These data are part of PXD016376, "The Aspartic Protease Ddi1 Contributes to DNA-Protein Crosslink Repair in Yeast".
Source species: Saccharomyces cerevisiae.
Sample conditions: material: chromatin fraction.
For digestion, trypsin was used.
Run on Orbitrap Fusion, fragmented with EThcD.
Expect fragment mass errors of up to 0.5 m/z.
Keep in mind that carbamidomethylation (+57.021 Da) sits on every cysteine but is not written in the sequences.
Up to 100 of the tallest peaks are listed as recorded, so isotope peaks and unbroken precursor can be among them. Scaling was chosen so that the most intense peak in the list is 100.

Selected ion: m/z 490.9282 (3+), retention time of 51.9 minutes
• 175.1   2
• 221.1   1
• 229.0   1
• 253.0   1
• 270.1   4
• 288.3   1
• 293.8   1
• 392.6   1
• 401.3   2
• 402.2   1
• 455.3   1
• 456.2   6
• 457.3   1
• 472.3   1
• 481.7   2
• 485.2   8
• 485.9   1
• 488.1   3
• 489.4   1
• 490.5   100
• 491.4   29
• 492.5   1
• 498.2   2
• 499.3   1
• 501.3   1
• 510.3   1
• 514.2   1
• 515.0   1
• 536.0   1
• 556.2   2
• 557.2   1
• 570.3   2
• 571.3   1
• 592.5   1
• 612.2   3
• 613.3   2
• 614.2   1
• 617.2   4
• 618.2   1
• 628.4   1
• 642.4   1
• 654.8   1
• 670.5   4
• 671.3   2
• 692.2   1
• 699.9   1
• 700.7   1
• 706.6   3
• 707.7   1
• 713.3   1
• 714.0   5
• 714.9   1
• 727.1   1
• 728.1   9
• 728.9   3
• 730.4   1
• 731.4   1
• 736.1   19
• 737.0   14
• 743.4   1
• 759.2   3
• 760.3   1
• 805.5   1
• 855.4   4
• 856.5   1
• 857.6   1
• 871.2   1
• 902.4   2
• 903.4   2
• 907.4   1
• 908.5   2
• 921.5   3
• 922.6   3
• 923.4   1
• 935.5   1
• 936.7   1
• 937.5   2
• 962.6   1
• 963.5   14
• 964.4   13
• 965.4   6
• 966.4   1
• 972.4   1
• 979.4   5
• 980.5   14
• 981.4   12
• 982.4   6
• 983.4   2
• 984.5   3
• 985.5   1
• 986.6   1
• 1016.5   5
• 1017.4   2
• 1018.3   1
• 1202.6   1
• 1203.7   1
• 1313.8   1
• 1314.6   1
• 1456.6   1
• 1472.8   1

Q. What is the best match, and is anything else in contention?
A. DHFAELATNAILR [0.99]

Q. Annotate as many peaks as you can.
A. y1+ (175.1) | y3+ (401.3) | y4+ (472.3) | z4+ (456.2) | z5+ (570.3) | z6+ (671.3) | z8+ (855.4) | z9+ (984.5) | z11+ (1202.6) | z12++ (670.5) | b2+ (253.0) | c2+ (270.1) | c4+ (488.1) | c5+ (617.2) | c8+ (902.4) | c9+ (1016.5) | y4-NH3+ (455.3) | precursor-H2O+++ (485.2)

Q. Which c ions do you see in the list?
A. c2, c4, c5, c8 and c9.